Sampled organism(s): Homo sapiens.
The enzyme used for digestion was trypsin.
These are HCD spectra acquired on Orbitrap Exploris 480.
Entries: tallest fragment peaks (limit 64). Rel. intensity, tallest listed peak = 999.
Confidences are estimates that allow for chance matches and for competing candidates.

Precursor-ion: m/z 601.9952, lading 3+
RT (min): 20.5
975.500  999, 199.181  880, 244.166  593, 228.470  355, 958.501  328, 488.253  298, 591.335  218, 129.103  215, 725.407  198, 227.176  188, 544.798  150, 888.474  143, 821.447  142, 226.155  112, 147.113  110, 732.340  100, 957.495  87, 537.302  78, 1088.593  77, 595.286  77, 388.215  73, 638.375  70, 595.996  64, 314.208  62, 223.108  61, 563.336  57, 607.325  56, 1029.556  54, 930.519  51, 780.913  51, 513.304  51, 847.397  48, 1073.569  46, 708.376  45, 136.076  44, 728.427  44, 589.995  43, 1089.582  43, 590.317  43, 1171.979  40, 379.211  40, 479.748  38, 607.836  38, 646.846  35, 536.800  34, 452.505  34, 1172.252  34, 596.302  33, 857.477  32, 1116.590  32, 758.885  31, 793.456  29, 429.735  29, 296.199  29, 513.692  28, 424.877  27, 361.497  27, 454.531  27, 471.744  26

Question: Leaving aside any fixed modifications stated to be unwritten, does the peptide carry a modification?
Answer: None to report.

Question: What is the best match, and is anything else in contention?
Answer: ISRPHPSTAESKAPTPK 0.99

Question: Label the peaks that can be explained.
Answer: y1-H2O at 129.10, y1 at 147.11, y2-H2O at 226.16, y2 at 244.17, b7-H2O^2 at 379.21, b7^2 at 388.22, b8-H2O^2 at 429.74, y5 at 513.30, b5 at 591.34, precursor-H2O^3 at 596.00, y12^2 at 607.33, y7 at 728.43, b15^2 at 780.91, y8 at 857.48, y10 at 1029.56, y11 at 1116.59

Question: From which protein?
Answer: La-related protein 4 (LARP4, Q71RC2), residues 460 to 476.

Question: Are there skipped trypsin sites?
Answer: The missed-cleavage count is 1, with no cut after K12.